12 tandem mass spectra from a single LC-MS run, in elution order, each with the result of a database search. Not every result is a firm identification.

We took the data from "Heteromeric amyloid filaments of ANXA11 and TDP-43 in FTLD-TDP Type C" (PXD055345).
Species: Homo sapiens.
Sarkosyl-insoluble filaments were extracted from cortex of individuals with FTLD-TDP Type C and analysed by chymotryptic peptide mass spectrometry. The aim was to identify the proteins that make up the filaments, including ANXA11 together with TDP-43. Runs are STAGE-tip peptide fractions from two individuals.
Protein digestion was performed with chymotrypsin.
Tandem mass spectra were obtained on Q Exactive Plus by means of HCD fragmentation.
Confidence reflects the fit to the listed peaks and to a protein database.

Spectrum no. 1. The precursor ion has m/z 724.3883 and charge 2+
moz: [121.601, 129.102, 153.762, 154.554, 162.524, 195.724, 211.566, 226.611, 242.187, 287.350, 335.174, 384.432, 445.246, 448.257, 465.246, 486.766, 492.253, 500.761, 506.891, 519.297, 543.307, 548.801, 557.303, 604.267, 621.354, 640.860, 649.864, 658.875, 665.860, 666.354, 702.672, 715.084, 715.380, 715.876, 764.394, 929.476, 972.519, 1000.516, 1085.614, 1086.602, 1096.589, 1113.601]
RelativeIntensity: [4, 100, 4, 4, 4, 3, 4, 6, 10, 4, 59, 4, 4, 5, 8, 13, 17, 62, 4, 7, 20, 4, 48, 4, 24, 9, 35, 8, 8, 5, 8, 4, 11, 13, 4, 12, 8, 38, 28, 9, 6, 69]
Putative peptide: KNTRETAQAIKGM
Estimated confidence: fairly high, 90%
Next best: none
Theoretical neutral mass: 1446.7613 Da
Share of listed intensity explained: 63%
Bond coverage: 5 of 12
Cleavage: one end was not made by the enzyme
Order not shown by the fragments: K1-Q8
Marked peaks:
1113.60 b10
500.76 b9 2+
335.17 y3
557.30 b10 2+
1000.52 b9
649.86 b12 2+
621.35 b11 2+
492.25 b9-NH3 2+
715.88 p-NH3 2+
929.48 b8
715.38 p-H2O 2+
242.19 int. IK
640.86 b12-H2O 2+
465.25 b8 2+
972.52 a9
519.30 y5
1096.59 b10-NH3
448.26 y4

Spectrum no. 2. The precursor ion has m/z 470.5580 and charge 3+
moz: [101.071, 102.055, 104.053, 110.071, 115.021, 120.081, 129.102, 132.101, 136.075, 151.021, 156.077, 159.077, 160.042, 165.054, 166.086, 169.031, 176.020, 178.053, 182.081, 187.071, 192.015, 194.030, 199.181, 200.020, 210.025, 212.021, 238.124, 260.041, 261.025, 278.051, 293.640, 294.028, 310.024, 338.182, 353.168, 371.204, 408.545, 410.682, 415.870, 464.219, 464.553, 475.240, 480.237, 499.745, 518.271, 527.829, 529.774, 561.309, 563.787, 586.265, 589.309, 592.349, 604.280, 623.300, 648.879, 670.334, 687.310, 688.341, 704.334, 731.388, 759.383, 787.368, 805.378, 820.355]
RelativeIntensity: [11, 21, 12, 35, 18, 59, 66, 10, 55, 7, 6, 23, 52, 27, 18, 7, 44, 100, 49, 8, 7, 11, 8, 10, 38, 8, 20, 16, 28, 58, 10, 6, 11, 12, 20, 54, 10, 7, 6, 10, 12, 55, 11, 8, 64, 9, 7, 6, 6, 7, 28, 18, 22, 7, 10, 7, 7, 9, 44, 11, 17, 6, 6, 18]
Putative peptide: RVDFADTEHRY selected as M+1
Estimated confidence: high, 99%
Next best: none
Theoretical neutral mass: 1407.6531 Da
Share of listed intensity explained: 47%
Bond coverage: 8 of 10
Order not shown by the fragments: R1-D3
Marked peaks:
518.27 b4
120.08 b2-NH3 2+
475.24 y3
136.08 Imm-Y
371.20 b3
182.08 y1
704.33 b6
110.07 Imm-H
589.31 b5
159.08 int. AD-CO
604.28 y4
102.06 Imm-E
238.12 y3 2+
353.17 y5 2+
820.36 y6
338.18 y2
464.55 p-NH3 3+
293.64 y4-H2O 2+
464.22 p-H2O 3+
187.07 int. AD
687.31 b6-NH3
410.68 y6 2+
561.31 a5
805.38 b7
787.37 b7-H2O

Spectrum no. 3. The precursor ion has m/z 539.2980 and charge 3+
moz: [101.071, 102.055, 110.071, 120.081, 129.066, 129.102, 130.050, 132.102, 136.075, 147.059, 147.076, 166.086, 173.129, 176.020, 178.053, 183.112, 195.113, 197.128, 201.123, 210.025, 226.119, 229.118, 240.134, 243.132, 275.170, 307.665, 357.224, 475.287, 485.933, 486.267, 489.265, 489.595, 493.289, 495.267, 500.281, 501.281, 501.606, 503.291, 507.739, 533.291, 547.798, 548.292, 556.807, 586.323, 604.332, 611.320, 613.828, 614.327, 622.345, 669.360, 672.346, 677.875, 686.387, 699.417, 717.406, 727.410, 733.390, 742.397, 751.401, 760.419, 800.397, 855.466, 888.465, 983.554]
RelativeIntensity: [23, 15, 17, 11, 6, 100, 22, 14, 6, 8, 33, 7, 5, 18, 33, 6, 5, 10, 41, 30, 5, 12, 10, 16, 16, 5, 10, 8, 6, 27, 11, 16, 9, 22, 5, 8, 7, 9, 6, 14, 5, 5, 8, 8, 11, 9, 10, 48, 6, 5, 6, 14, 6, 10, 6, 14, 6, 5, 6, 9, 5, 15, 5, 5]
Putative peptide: RSLEQLQKENKEL selected as M+1
Estimated confidence: high, 99%
Next best: none
Theoretical neutral mass: 1613.8737 Da
Share of listed intensity explained: 35%
Bond coverage: 10 of 12
Order not shown by the fragments: R1-L3
Marked peaks:
614.33 b5
486.27 b4
101.07 Imm-Q
243.13 y2-H2O
102.06 Imm-E
855.47 b7
533.29 p-NH3 3+
677.88 b11 2+
727.41 b6
132.10 y1
613.83 b10 2+
357.22 b3
699.42 a6
760.42 y6
501.28 y8 2+
556.81 b9 2+
733.39 b12-H2O 2+
742.40 b12 2+
547.80 b9-H2O 2+
307.67 b5 2+
500.28 int. KENK
669.36 b11-NH3 2+
983.55 b8
548.29 b9-NH3 2+

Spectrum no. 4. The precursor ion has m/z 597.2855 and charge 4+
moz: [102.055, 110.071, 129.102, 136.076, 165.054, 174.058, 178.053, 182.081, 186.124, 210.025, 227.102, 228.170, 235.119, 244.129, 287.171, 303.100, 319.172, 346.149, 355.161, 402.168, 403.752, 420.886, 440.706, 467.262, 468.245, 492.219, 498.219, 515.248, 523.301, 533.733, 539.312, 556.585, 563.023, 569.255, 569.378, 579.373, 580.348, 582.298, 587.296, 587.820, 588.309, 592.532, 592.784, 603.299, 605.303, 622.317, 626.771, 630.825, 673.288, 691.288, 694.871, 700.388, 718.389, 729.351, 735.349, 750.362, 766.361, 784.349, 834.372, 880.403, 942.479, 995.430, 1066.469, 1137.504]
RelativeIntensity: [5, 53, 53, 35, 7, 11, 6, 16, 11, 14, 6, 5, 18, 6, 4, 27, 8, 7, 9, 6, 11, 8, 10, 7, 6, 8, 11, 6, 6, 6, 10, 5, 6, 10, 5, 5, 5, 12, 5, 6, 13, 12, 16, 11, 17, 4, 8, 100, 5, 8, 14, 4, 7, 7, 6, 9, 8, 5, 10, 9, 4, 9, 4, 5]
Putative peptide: HPEQLITGKEDAAN(+0.98)NYARGHY selected as M+1
Estimated confidence: fairly high, 90%
Next best: none
Theoretical neutral mass: 2384.1145 Da
Share of listed intensity explained: 47%
Bond coverage: 13 of 20
Order not shown by the fragments: H1-P2, E3-Q4, T7-K9, A17-H20
Marked peaks:
110.07 Imm-H
136.08 Imm-Y
235.12 b2
605.30 b5
182.08 y1
592.78 p-NH3 4+
592.53 p-H2O 4+
186.12 int. GK
498.22 y8 2+
603.30 y5
569.26 y10 2+
440.71 y7 2+
834.37 y15 2+
995.43 y8
355.16 int. PEQ
880.40 y7
492.22 b4
766.36 y6
626.77 y11 2+
691.29 y12 2+
718.39 b6
346.15 b3-H2O
227.10 int. PE
468.25 int. PEQL
533.73 y9 2+
735.35 b20 3+
587.30 b5-H2O
102.06 Imm-E
1137.50 y10
556.59 y15 3+
1066.47 y9
287.17 int. TGK

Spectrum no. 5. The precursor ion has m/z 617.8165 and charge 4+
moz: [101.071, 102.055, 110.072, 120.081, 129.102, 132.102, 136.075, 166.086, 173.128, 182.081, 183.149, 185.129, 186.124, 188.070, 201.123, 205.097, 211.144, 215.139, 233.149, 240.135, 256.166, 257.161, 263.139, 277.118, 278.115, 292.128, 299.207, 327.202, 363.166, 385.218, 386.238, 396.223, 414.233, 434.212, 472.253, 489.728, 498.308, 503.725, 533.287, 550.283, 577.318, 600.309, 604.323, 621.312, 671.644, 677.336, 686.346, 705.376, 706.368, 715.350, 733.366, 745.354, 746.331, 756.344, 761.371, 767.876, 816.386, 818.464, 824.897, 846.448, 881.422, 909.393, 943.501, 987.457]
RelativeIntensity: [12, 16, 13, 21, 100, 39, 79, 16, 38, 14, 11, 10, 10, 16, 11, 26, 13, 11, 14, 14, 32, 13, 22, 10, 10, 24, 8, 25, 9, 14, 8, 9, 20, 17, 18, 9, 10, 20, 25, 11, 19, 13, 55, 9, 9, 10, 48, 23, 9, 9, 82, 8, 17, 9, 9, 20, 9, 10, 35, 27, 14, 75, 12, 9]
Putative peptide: AGKQLEDGRTLSDYNIQKESTL selected as M+2
Estimated confidence: fairly high, 90%
Next best: none
Theoretical neutral mass: 2465.2398 Da
Share of listed intensity explained: 31%
Bond coverage: 10 of 21
Order not shown by the fragments: A1-K3, E6-D13, K18-S20
Marked peaks:
136.08 Imm-Y
686.35 b13 2+
132.10 y1
824.90 b15 2+
705.38 y6
120.08 b3-H2O 2+
767.88 b14 2+
577.32 y5
102.06 Imm-E
385.22 b4
240.14 b3-NH3
233.15 y2
257.16 b3
101.07 a2
215.14 y2-H2O
498.31 b5
677.34 b13-H2O 2+
818.46 y7
816.39 b15-NH3 2+

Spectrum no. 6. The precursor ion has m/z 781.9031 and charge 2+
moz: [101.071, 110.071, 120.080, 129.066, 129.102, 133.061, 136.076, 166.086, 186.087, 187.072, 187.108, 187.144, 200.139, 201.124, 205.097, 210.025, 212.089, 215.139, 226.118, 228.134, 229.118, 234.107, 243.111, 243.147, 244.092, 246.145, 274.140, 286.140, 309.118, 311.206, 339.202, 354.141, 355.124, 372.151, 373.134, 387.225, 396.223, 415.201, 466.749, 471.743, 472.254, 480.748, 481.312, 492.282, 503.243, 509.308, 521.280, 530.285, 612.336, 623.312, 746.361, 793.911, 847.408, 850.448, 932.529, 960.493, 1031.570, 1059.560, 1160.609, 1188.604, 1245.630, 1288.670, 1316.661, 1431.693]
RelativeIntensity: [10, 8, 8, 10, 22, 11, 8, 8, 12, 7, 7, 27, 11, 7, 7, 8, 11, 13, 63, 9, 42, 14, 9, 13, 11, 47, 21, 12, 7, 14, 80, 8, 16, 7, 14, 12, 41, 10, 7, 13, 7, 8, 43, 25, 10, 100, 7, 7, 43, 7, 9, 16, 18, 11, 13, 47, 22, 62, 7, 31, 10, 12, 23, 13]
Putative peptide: TIC(+57.02)RNTTLVEGANL selected as M+1
Estimated confidence: high, 99%
Next best: none
Theoretical neutral mass: 1560.7930 Da
Share of listed intensity explained: 39%
Bond coverage: 8 of 13
Order not shown by the fragments: T1-I2, C3-T6, N13-L14
Marked peaks:
1059.56 b9
960.49 b8
246.15 y2
229.12 y2-NH3
1188.60 b10
187.14 a2
1316.66 b12
1031.57 a9
847.41 b7
471.74 b8-H2O 2+
215.14 b2
286.14 int. VEG
1288.67 a12
415.20 b7-H2O 2+
1245.63 b11
503.24 y5
243.11 int. GAN
228.13 y2-H2O
746.36 b6
480.75 b8 2+
372.15 int. EGAN
530.29 b9 2+
521.28 b9-H2O 2+
1160.61 a10
623.31 b11 2+

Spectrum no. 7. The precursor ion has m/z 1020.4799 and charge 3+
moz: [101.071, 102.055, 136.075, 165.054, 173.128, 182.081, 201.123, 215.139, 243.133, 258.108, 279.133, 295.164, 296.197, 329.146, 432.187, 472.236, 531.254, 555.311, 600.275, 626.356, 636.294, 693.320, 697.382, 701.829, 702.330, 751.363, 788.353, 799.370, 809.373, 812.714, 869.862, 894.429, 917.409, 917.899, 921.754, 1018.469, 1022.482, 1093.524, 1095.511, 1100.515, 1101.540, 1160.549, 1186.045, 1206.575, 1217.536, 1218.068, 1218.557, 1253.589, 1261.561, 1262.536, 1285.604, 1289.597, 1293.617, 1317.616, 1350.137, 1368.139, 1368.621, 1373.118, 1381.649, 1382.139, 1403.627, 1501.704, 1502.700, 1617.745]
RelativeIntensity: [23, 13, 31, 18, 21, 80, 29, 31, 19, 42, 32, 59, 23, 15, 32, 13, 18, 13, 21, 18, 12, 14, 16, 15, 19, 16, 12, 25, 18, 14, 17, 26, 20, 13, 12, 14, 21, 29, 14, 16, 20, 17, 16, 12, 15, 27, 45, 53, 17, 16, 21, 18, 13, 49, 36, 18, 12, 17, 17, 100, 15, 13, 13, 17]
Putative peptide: ISLSQGNRDESTN(+0.98)VDM(+15.99)SLAQRDAQELY selected as M+2
Estimated confidence: low, 50%
Next best: ISLSQGN(+0.98)RDESTNVDM(+15.99)SLAQRDAQELY selected as M+2 [very low, 30%]; ISLSQ(+0.98)GNRDESTNVDM(+15.99)SLAQRDAQELY selected as M+2 [very low, 5%]
Marked peaks, assuming the first:
1382.14 b25 2+
182.08 y1
295.16 y2
1253.59 b23 2+
1317.62 b24 2+
258.11 int. QE
136.08 Imm-Y
215.14 int. EL-CO
1093.52 y9
201.12 b2
1218.07 b22 2+
894.43 y7
101.07 Imm-Q
296.20 b3-H2O
173.13 a2
1022.48 y8
917.41 b17-H2O 2+
702.33 b13 2+
243.13 int. EL
809.37 b15 2+
1617.75 b15
1373.12 b25-H2O 2+
1160.55 b21 2+
1100.52 b10
329.15 int. AQE
1403.63 b13
1018.47 b19 2+
693.32 b13-H2O 2+
917.90 b17-NH3 2+
102.06 Imm-E
1502.70 b14
636.29 b12-NH3 2+

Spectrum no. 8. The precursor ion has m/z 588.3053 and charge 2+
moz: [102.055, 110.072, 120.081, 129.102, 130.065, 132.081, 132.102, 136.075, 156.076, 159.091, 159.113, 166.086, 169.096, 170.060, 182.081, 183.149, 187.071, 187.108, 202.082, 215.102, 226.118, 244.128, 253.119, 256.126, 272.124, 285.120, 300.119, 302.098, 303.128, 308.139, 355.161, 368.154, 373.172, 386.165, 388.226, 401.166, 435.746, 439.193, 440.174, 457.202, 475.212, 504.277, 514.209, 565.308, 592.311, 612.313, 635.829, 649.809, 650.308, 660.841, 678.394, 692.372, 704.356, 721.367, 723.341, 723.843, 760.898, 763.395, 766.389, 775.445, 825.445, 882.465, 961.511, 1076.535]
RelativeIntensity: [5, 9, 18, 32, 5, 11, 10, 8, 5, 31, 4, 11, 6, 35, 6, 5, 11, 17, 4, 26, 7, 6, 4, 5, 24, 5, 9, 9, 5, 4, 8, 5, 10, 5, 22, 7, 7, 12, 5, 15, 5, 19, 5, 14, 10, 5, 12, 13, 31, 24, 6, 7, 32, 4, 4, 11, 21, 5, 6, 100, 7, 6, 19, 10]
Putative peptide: VDGEPLGRVSF
Estimated confidence: high, 99%
Next best: none
Theoretical neutral mass: 1174.5982 Da
Share of listed intensity explained: 42%
Bond coverage: 8 of 10
Cleavage: one end was not made by the enzyme
Order not shown by the fragments: G7-V9
Marked peaks:
775.45 y7
650.31 b7-H2O
215.10 b2
272.12 b3
388.23 y7 2+
961.51 y9
120.08 Imm-F
187.11 a2
565.31 y5
166.09 y1
373.17 a4
1076.54 y10
302.10 int. DGE
401.17 b4
244.13 a3
678.39 y6
102.06 Imm-E
253.12 y2

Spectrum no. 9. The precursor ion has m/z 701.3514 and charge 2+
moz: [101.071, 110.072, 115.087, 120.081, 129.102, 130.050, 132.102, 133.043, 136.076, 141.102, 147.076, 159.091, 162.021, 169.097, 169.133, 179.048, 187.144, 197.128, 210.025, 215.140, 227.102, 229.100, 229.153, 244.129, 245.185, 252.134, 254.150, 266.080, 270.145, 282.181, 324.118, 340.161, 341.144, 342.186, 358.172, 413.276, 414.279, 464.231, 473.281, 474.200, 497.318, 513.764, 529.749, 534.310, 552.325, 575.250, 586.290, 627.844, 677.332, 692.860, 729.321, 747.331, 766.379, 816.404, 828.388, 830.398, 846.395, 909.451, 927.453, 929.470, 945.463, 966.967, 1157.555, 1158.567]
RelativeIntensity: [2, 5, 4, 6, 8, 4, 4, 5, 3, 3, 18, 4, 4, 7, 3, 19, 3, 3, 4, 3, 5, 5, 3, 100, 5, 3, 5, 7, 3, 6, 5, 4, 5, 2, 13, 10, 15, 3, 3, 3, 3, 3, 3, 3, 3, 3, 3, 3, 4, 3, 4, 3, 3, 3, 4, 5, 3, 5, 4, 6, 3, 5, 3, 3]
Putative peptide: GTLTDC(+57.02)VVVVNPQ
Estimated confidence: fairly high, 90%
Next best: none
Theoretical neutral mass: 1400.6970 Da
Share of listed intensity explained: 49%
Bond coverage: 6 of 12
Cleavage: one end was not made by the enzyme
Order not shown by the fragments: G1-V7
Marked peaks:
244.13 y2
147.08 y1
358.17 y3
227.10 y2-NH3
254.15 b3-H2O
133.04 Imm-C(cam)
341.14 y3-NH3
828.39 b8-H2O
130.05 y1-NH3
340.16 y3-H2O
927.45 b9-H2O
729.32 b7-H2O
846.40 b8
747.33 b7
215.14 int. TL
1158.57 b11
197.13 int. TL-H2O
187.14 int. TL-CO
945.46 b9
474.20 int. DC(+57.02)VV
101.07 Imm-Q

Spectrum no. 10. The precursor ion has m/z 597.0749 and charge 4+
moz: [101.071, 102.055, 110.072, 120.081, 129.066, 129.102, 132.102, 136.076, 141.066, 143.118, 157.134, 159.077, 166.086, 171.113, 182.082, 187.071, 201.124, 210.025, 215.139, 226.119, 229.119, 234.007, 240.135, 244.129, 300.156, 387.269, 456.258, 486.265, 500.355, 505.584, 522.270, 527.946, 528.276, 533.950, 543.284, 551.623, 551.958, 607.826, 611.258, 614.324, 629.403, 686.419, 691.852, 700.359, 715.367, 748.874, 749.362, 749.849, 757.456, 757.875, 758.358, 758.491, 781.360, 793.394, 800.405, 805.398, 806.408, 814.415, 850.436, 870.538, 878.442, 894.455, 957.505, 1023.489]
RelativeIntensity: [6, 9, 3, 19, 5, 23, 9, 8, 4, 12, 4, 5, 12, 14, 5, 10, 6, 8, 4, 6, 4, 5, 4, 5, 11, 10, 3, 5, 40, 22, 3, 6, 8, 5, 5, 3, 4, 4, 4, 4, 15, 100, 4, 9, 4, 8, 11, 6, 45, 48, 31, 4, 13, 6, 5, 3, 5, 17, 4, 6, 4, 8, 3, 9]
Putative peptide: DKNKQTLEKENADLAGELRVL selected as M+1
Estimated confidence: high, 98%
Next best: none
Theoretical neutral mass: 2383.2707 Da
Share of listed intensity explained: 65%
Bond coverage: 14 of 20
Order not shown by the fragments: D1-K2, N3-K4, L7-E8, K9-E10, N11-A12, R19-V20
Marked peaks:
686.42 y6
757.88 b13 2+
757.46 y7
500.36 y4
505.58 b13 3+
814.42 b14 2+
629.40 y5
749.36 b13-NH3 2+
300.16 int. ADL
387.27 y3
187.07 int. AD
132.10 y1
700.36 b12 2+
102.06 Imm-E
748.87 b13-H2O 2+
201.12 int. DL-CO
870.54 y8
101.07 Imm-Q
226.12 b2-H2O
159.08 int. AD-CO
486.27 b4
129.07 int. AG
244.13 b2
543.28 b14 3+
878.44 b16 2+
229.12 int. DL
715.37 b6
614.32 b5
607.83 b10 2+
215.14 int. TL
691.85 b12-NH3 2+
957.51 b8
805.40 b14-H2O 2+
456.26 int. GELR

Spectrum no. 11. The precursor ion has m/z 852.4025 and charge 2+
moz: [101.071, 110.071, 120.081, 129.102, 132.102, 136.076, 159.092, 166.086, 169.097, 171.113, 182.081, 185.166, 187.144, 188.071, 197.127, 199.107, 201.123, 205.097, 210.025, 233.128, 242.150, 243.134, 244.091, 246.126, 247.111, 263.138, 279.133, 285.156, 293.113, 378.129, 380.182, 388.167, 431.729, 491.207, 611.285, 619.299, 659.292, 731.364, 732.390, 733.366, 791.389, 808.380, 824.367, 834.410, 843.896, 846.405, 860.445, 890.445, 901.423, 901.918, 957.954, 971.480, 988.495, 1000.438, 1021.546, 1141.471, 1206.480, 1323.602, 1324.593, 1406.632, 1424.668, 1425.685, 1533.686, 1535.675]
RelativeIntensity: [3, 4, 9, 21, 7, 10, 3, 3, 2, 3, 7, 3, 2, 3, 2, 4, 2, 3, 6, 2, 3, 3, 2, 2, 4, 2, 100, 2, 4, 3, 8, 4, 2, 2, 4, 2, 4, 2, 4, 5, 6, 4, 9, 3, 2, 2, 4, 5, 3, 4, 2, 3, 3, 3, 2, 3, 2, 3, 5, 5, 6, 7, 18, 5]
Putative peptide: IKDDFLQQN(+0.98)GYTPY selected as M+1
Estimated confidence: fairly high, 90%
Next best: none
Theoretical neutral mass: 1701.7886 Da
Share of listed intensity explained: 49%
Bond coverage: 7 of 13
Order not shown by the fragments: I1-F5, N9-Y11
Marked peaks:
279.13 y2
136.08 Imm-Y
120.08 Imm-F
380.18 y3
182.08 y1
1424.67 b12
1406.63 b12-H2O
860.45 b7
732.39 b6
199.11 int. TP
988.50 b8
101.07 Imm-Q
171.11 int. TP-CO
242.15 int. LQ
378.13 int. DDF
971.48 b8-NH3
1323.60 b11
619.30 b5
244.09 int. QN(+0.98)

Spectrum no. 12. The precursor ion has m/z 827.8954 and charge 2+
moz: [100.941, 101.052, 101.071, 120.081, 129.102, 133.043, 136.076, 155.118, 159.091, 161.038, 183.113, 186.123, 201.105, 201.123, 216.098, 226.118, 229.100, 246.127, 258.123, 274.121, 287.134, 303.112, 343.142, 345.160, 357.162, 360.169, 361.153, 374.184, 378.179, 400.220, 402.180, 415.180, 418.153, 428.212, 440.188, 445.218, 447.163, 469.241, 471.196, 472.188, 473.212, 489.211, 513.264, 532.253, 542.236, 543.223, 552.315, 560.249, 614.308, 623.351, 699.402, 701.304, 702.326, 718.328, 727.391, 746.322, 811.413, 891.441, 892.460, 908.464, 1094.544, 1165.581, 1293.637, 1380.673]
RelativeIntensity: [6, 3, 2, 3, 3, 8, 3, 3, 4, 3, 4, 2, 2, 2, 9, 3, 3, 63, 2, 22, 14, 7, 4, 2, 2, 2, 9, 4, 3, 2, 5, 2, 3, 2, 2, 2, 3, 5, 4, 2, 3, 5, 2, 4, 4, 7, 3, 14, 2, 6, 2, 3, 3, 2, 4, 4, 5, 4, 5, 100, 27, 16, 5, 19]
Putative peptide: C(+57.02)ISQAWPGMARTIY selected as M+1
Estimated confidence: high, 99%
Next best: none
Theoretical neutral mass: 1652.7803 Da
Share of listed intensity explained: 80%
Bond coverage: 8 of 13
Order not shown by the fragments: C1-I2, G8-M9, R11-Y14
Marked peaks:
908.46 y8
246.13 a2
1094.54 y9
274.12 b2
1380.67 y12
1165.58 y10
560.25 b5
287.13 int. SQA
361.15 b3
216.10 int. SQ
133.04 a1
543.22 b5-NH3
623.35 y5
811.41 y7
1293.64 y11
489.21 b4
159.09 Imm-W
471.20 b4-H2O
542.24 b5-H2O
343.14 b3-H2O
183.11 int. IS-H2O
891.44 y8-NH3
532.25 a5
746.32 b6
136.08 Imm-Y
552.32 y4
473.21 int. SQAW
101.07 Imm-Q
718.33 a6
400.22 int. ISQA
201.12 int. IS
614.31 int. PGMART
258.12 int. AW
472.19 b4-NH3